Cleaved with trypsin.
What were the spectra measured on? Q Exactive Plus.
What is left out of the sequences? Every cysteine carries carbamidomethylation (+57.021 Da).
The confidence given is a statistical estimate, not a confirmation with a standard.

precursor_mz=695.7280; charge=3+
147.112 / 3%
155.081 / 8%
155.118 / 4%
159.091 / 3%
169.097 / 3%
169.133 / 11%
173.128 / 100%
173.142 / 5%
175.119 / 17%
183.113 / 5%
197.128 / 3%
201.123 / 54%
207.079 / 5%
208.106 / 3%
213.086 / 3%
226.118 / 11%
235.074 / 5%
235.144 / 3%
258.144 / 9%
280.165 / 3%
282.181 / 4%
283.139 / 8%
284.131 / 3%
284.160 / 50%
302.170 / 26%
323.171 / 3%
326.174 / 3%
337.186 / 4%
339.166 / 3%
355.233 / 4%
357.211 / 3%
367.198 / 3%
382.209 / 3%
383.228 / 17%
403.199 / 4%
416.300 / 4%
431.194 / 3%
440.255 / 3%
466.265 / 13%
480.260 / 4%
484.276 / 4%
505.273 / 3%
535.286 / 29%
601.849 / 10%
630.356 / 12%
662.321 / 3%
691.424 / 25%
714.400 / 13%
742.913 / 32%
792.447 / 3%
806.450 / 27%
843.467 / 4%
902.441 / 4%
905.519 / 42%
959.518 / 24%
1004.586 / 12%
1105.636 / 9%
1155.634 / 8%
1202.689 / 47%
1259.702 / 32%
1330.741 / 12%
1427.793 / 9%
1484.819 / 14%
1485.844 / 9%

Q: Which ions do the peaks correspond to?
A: y1 = 175.12 | y3 = 416.30 | y5 = 691.42 | y6 = 806.45 | y7 = 905.52 | y8 = 1004.59 | y9 = 1105.64 | y10 = 1202.69 | y10(2+) = 601.85 | y11 = 1259.70 | y11(2+) = 630.36 | y12 = 1330.74 | y13 = 1427.79 | y13(2+) = 714.40 | y14 = 1484.82 | y14(2+) = 742.91 | y15(2+) = 792.45 | b2 = 201.12 | b3 = 302.17 | b2-H2O = 183.11 | b3-H2O = 284.16 | b4-H2O = 383.23 | b5-H2O = 484.28 | a2 = 173.13 | internal-GP = 155.08 | internal-PA = 169.10 | internal-GPA = 226.12 | internal-TVG = 258.14 | internal-GPAG = 283.14 | internal-PAGP = 323.17 | internal-VTVG = 357.21

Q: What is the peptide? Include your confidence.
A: TVTVTVGPAGPTVVDFQLKR
Confidence: almost certain, 99%

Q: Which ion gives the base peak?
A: Peak at m/z 173.128, assigned a2: the first 2 residues (TV), charge 1+, minus CO.

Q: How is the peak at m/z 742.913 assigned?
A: m/z: 742.913 | Ion: y14(2+) | Description: the last 14 residues (GPAGPTVVDFQLKR), charge 2+

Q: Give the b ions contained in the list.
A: b2 and b3.